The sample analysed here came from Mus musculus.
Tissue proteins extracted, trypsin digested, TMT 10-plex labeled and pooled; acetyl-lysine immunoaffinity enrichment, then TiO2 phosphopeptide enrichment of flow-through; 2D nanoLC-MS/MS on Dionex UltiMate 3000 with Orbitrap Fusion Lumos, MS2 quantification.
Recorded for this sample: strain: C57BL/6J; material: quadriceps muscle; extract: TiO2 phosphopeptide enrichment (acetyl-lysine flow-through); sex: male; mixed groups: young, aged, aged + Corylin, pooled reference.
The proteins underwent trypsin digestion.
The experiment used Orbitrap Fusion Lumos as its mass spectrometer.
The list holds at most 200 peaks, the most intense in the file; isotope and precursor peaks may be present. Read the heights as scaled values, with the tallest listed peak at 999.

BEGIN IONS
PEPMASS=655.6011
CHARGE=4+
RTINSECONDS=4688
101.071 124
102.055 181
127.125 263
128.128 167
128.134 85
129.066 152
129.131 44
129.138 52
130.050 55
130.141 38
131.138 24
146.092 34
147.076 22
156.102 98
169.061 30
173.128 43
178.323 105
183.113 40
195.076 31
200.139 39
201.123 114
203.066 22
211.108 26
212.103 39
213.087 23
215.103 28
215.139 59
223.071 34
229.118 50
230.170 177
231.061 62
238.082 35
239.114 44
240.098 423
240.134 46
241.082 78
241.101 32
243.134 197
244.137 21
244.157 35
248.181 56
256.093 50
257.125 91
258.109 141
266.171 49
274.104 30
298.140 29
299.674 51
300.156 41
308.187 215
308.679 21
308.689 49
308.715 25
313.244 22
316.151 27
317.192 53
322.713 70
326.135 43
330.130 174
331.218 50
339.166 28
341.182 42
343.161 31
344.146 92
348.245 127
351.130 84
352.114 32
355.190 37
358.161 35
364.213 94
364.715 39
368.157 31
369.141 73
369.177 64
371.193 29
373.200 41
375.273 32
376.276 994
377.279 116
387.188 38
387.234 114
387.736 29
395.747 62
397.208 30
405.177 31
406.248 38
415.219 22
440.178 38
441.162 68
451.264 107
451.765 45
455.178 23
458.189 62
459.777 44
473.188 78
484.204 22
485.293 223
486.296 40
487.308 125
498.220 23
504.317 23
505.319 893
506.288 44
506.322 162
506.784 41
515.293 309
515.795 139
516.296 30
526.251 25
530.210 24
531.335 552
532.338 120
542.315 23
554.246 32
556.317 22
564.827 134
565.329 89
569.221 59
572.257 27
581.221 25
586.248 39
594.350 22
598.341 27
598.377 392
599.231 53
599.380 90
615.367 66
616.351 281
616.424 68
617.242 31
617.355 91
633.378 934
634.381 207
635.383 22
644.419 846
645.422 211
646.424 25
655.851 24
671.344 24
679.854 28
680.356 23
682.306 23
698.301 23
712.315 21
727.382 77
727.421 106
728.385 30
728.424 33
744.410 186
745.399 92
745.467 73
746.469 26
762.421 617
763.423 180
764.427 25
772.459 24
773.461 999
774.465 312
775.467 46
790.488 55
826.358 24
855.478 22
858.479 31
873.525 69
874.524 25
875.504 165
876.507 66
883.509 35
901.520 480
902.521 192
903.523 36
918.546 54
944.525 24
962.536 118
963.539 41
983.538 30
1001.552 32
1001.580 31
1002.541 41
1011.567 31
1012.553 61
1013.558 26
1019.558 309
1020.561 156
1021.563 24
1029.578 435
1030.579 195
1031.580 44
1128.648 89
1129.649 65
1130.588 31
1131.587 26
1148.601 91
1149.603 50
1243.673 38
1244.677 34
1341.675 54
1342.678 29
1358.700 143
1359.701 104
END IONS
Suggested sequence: (+229.16)-TK(+72.02)LEQQVDDLEGSLEQEK(+229.16)
Estimated probability: 75%
Observed mass: 2618.375 Da
Marked peaks:
immonium Q 101.071
immonium E 102.055
reporter 127.125
reporter 128.128
reporter 128.134
reporter 129.131
reporter 129.138
reporter 130.141
reporter 131.138
int. SL-CO 173.128
int. SL-H2O 183.113
int. SL 201.123
int. DD-CO 203.066
int. VD 215.103
int. LE-CO 215.139
int. DL 229.118
tag ion 230.170
int. DD 231.061
int. EQ-H2O 240.098
int. EQ-H2O+i 241.101
int. LE 243.134
int. LE+i 244.137
y2-H2O²⁺ 244.157
int. EGS-H2O 256.093
int. QQ 257.125
int. EQ 258.109
b2²⁺ 266.171
int. EGS 274.104
int. LEG 300.156
y3-H2O²⁺ 308.187
y3-NH3²⁺ 308.679
y3-H2O²⁺+i 308.689
y3²⁺ 317.192
b3²⁺ 322.713
int. VDD 330.130
b1 331.218
int. QVD 343.161
int. DDL 344.146
int. DLE 358.161
int. LEQ 371.193
y4-NH3²⁺ 373.200
y1 376.276
y1+i 377.279
int. LEGS 387.188
b4²⁺ 387.234
b4²⁺+i 387.736
b5²⁺ 451.264
b5²⁺+i 451.765
int. QVDD 458.189
int. DDLE 473.188
y2-H2O 487.308
y2 505.319
b6-H2O²⁺ 506.288
y2+i 506.322
b6²⁺ 515.293
b6²⁺+i 515.795
b6²⁺+2i 516.296
b2 531.335
b2+i 532.338
b7-NH3²⁺ 556.317
b7²⁺ 564.827
b7²⁺+i 565.329
y3-H2O 615.367
y3-NH3 616.351
a3 616.424
y3-NH3+i 617.355
y3 633.378
y3+i 634.381
y3+2i 635.383
b3 644.419
b3+i 645.422
b3+2i 646.424
b9-NH3²⁺ 671.344
b9²⁺ 679.854
b9²⁺+i 680.356
y4-H2O 744.410
y4-NH3 745.399
a4 745.467
a4+i 746.469
y4 762.421
y4+i 763.423
y4+2i 764.427
b4 773.461
b4+i 774.465
b4+2i 775.467
y5-NH3 858.479
a5 873.525
a5+i 874.524
y5 875.504
y5+i 876.507
b5-H2O 883.509
b5 901.520
b5+i 902.521
b5+2i 903.523
y6-H2O 944.525
y6 962.536
y6+i 963.539
y7-H2O 1001.552
a6 1001.580
b6-H2O 1011.567
b6-NH3 1012.553
b6-NH3+i 1013.558
y7 1019.558
y7+i 1020.561
y7+2i 1021.563
b6 1029.578
b6+i 1030.579
b6+2i 1031.580
b7 1128.648
b7+i 1129.649
y8-H2O 1130.588
y8-H2O+i 1131.587
y8 1148.601
y8+i 1149.603
b8 1243.673
b8+i 1244.677
b9-NH3 1341.675
b9-NH3+i 1342.678
b9 1358.700
b9+i 1359.701